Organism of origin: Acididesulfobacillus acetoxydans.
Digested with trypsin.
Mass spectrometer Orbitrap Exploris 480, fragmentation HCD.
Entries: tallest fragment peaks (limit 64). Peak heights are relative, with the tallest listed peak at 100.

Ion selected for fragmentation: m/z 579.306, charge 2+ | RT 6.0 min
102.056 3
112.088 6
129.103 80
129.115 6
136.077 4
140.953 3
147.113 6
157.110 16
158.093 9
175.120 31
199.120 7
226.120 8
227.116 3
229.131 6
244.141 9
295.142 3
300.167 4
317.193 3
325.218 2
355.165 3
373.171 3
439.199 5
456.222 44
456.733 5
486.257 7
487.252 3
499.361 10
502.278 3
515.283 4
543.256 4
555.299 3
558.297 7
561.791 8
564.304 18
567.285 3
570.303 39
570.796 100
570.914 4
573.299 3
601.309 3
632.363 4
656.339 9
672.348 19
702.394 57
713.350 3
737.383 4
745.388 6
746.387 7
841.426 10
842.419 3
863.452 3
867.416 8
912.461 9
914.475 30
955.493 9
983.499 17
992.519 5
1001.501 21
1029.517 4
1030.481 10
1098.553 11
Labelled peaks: 175.120 y1 +R; 317.193 y3 +AA; 502.278 y5 +GQ; 702.394 y7 +SI; 914.475 y9 +PD; 1001.501 y10 +S; 244.141 b2 +RS; 456.222 b4 +PD; 543.256 b5 +S; 656.339 b6 +I; 841.426 b8 +GQ; 912.461 b9 +A; 456.733 b9^2; 983.499 b10 +A; 157.110 y1-H2O; 158.093 y1-NH3; 229.131 y2-NH3; 300.167 y3-NH3; 227.116 b2-NH3; 439.199 b4-NH3; 129.115 a1; 570.303 precursor-H2O^2; 570.796 precursor-NH3^2; 373.171 internal DSIG; 112.088 immonium R-NH3
Top hit: RSPDSIGQAAR 0.99
Molecular formula: C46H80N18O17
Calculated monoisotopic mass: 1156.5949 Da
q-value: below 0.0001
Protein: PIN domain protein (DEACI_1044, A0A8S0WWM7)
Residues: 42-52
Organism: Acididesulfobacillus acetoxydans
Measured neutral mass: 1156.597 Da
Residues whose order the peaks leave open: P3-D4, G7-Q8